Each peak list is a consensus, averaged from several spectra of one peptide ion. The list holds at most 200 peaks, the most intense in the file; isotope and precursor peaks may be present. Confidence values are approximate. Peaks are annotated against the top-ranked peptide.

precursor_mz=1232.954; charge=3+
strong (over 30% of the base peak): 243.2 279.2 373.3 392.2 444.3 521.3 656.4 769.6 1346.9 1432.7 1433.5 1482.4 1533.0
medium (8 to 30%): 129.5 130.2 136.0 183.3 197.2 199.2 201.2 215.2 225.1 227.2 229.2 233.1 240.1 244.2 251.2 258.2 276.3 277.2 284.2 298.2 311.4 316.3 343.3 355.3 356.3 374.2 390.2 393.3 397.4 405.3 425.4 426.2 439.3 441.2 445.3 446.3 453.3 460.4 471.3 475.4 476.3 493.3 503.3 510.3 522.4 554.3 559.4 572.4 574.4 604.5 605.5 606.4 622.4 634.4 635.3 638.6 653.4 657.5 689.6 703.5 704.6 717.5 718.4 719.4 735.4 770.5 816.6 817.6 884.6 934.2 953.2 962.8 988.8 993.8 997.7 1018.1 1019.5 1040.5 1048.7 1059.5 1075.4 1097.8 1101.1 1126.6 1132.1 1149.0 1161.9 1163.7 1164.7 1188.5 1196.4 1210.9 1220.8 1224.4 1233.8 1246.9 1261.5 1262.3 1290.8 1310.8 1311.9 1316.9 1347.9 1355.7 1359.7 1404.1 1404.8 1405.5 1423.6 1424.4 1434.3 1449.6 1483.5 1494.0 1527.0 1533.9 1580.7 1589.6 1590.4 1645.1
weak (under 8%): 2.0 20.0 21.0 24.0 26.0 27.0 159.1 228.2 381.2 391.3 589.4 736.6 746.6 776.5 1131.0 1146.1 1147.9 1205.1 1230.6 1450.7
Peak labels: 276.3 (y(2)); 373.3 (y(3)); 444.3 (y(4)); 559.4 (y(5)); 656.4 (y(6)); 769.6 (y(7)); 884.6 (y(8)); 997.7 (y(9)); 1126.6 (y(10)); 1131.0 (y(20)(2+)); 1261.5 (y(22)(2+)); 1310.8 (y(23)(2+)); 1432.7 (y(26)(2+)); 279.2 (b(2)); 392.2 (b(3)); 521.3 (b(4)); 634.4 (b(5)); 735.4 (b(6)); 258.2 (y(2)-H2O); 355.3 (y(3)-H2O); 426.2 (y(4)-H2O); 1359.7 (y(12)-NH3); 503.3 (b(4)-H2O); 1059.5 (b(10)-H2O); 1220.8 (b(22)-H2O(2+)); 251.2 (a(2)); 493.3 (a(4)); 606.4 (a(5)); 393.3 (b(3) 13C); 445.3 (y(4) 13C); 522.4 (b(4) 13C); 657.5 (y(6) 13C); 770.5 (y(7) 13C)
Peptide: YDLELTVGDAVMENSFLRPLGHLELDLPDAPEK - very strong
Modifications: none | Bond coverage: 18 of 32

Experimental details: Material from Zea mays was analysed. The fragmentation method was HCD. The fragment scans are low resolution (about ±0.5 m/z).